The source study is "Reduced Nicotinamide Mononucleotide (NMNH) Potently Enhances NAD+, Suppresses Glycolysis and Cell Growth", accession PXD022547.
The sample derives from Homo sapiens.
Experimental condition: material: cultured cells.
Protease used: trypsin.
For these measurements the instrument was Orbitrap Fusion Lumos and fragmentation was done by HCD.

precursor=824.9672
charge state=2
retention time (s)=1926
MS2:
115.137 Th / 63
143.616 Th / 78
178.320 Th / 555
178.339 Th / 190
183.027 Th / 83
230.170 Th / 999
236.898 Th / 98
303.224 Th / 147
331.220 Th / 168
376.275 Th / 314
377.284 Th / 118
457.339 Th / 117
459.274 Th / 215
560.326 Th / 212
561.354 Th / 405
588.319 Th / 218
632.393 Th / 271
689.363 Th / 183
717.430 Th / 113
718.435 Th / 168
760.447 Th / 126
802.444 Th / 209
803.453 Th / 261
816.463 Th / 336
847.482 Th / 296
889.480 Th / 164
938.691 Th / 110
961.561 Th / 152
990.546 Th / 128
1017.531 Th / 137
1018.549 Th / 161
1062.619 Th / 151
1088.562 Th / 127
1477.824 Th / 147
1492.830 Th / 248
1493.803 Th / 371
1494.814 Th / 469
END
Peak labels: 376.275 (y1+), 561.354 (y3+), 632.393 (y4+), 760.447 (y5+), 847.482 (y6+), 331.220 (b1+), 459.274 (b2+), 588.319 (b3+), 689.363 (b4+), 802.444 (b5+), 889.480 (b6+), 1017.531 (b7+), 1088.562 (b8+), 303.224 (a1+), 560.326 (a3+), 816.463 (prec-NH3++), 230.170 (tag ion)
Sequence: [TMT6plex]-TQETLSQAGQK[TMT6plex]
Assignment confidence: very strong
Mods: a TMT 6/10/11-plex tag on the N-terminus and a TMT 6/10/11-plex tag on K11
Formula: C64[13C]8H123N17[15N]2O24
Theoretical neutral mass: 1647.9197 Da
Mass error: +0.1 ppm
Backbone bonds with an ion: 9 of 10
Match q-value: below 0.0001
Taxon: Homo sapiens
Order not shown by the fragments: G9-Q10